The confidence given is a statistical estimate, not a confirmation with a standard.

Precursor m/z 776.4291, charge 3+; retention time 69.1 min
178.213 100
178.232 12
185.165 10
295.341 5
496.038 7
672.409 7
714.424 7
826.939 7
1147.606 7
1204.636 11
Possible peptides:
* VISTAK(gg)APGAIGPYSQAVLVDR (confidence 60%)
Precursor neutral mass: 2326.265 Da
Labelled peaks: 185.165 a2 | 672.409 y6 | 714.424 b6 | 1147.606 y10 | 1204.636 y11

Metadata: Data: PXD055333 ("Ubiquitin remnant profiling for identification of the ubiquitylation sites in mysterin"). Sampled organism(s): Homo sapiens. Protein cleavage by trypsin. Instrument = Orbitrap Fusion Lumos; fragmentation = HCD.